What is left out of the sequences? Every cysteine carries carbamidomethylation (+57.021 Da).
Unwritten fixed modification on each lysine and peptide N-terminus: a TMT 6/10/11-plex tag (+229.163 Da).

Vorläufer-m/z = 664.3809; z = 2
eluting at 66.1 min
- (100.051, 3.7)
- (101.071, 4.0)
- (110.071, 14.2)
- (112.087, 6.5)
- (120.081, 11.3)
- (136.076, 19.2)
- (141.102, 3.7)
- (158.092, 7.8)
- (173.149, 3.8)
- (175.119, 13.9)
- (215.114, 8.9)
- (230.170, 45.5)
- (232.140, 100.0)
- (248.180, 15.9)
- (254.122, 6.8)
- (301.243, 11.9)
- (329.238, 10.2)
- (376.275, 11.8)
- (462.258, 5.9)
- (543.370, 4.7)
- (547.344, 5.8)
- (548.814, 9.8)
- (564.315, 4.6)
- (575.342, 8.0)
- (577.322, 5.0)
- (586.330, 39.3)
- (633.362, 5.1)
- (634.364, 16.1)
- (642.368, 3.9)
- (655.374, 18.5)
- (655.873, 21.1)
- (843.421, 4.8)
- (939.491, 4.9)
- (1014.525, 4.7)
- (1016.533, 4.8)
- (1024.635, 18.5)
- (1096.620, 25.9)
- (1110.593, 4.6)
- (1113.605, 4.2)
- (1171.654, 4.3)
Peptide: VFAVVITDGR plus a sodium ion in place of a proton (+21.982 Da), site not determined - 40%; none of these - 60%
Observed mass: 1326.747 Da
Interpreted peaks: 232.140 is y(2), 230.170 is intact tag, 1096.620 is b(8), 655.873 is p-NH3++, 655.374 is p-H2O++, 175.119 is y(1), 301.243 is a(1), 120.081 is imm. F, 329.238 is b(1), 215.114 is y(2)-NH3, 158.092 is y(1)-NH3, 112.087 is imm. R-NH3, 547.344 is b(3)

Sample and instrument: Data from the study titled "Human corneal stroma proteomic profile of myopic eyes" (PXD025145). The biological source of the sample is Homo sapiens. The sample: run type: fraction series; material: corneal stroma tissue (surgical lenticule); clinical group: myopia; tmt channels: low myopia (3 pools) and high myopia (3 pools); fraction: fraction 14. The digestion used trypsin. Data were collected with HCD fragmentation on Q Exactive.